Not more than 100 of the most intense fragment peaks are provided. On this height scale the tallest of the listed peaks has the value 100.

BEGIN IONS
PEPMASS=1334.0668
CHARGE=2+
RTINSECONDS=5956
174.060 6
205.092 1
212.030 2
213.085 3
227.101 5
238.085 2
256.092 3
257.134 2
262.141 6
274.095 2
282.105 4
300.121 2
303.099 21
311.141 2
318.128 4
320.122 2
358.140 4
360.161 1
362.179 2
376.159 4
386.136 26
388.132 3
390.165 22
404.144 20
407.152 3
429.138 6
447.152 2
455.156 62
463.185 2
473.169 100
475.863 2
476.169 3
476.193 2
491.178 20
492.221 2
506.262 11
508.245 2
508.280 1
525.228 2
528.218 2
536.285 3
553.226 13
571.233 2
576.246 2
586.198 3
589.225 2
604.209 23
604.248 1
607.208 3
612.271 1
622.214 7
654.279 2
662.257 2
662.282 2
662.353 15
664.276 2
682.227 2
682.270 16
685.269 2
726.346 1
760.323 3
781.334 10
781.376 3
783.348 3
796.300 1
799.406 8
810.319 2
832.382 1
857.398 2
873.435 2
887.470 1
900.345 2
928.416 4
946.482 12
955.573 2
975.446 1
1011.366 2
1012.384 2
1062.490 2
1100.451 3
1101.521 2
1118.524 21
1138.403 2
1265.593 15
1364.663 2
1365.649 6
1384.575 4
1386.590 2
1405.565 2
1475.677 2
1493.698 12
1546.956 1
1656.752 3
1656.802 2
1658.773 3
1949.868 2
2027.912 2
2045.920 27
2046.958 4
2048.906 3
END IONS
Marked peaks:
mz,ion
262.141,y2+ +DK
506.262,y4+ +LM
662.353,y6+ +GV
799.406,y7+ +H
946.482,y8+ +F
1118.524,y10+ +GD
1265.593,y11+ +F
1364.663,y12+ +V
1493.698,y13+ +E
1656.752,y14+ +Y
2045.920,y17+ +PEY
174.060,b1+ +(ac)-M
303.099,b2+ +E
404.144,b3+ +T
491.178,b4+ +S
622.214,b5+ +M
1011.366,b8+ +PEY
1475.677,y13-H2O+
2027.912,y17-H2O+
386.136,b3-H2O+
473.169,b4-H2O+
604.209,b5-H2O+
376.159,a3+
463.185,a4+
227.101,internal PE
318.128,internal ETS
320.122,internal FGD
358.140,internal MPE
390.165,internal PEY
553.226,internal PEYY
682.270,internal PEYYE
781.334,internal PEYYEV
Putative peptide: (ac)-METSMPEYYEVFGDFHGVLMDK (99%)
Modifications: acetylation on the N-terminus
Formula: C120H171N25O38S3
Theoretical neutral mass: 2666.1379 Da
Share of listed intensity explained: 67%
Bonds covered: 15 of 21
Protein match: Sulfotransferase 1E1 (Sult1e1, P52844)
Species: Rattus norvegicus
Precursor neutral mass: 2666.119 Da
Stretches of unproven order: P6-Y8, G13-D14, G17-V18, L19-M20, D21-K22

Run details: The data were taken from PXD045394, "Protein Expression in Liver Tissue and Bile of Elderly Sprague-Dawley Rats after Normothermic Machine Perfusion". Organism(s): Rattus norvegicus. The sample: strain: Sprague-Dawley; material: liver tissue. Digestion protease: trypsin. The spectra were recorded on impact II.